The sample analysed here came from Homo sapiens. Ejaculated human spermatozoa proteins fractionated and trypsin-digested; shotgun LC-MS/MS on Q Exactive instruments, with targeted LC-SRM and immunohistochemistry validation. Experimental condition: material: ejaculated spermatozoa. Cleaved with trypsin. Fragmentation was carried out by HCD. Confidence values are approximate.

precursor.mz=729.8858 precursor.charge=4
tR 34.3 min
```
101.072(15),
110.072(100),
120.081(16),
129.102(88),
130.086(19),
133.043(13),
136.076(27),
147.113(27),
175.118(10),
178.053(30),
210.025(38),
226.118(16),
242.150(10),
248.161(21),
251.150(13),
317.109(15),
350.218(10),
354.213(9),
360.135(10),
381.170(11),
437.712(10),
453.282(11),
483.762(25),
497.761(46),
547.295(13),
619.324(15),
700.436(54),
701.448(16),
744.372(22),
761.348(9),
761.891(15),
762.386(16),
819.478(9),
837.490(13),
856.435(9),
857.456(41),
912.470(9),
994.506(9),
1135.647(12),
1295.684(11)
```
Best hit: KLQC[Carbamidomethyl]VDLHVISNDVC[Carbamidomethyl]AQVHPQKVTK
Chance of being right: 0.90
Could also be: -
Mods: carbamidomethylation on C4 and carbamidomethylation on C15; Formula: C125H210N38O38S2; Calculated monoisotopic mass: 2915.5110 Da; Bonds covered: 10 of 24; Protein match: Prostate-specific antigen (KLK3, P07288); Taxon: Homo sapiens; Precursor neutral mass: 2915.514 Da; Residues whose order the peaks leave open: K1-D6, I10-D13, C15-V18, P20-V23
Fragment matches: 101.072 immonium Q | 110.072 immonium H | 129.102 y1-H2O | 130.086 y1-NH3 | 133.043 immonium C(cam) | 147.113 y1 | 226.118 int. PQ | 242.150 int. LQ | 248.161 y2 | 251.150 int. LH | 317.109 int. SND | 350.218 int. LHV | 354.213 int. PQK | 360.135 int. C[Carbamidomethyl]AQ | 453.282 int. PQKV | 497.761 b8++ | 547.295 b9++ | 700.436 y6 | 744.372 b6 | 761.891 b13++ | 762.386 b13++ 13C | 819.478 y7-H2O | 837.490 y7 | 857.456 b7 | 912.470 y16++ | 994.506 b8 | 1295.684 y11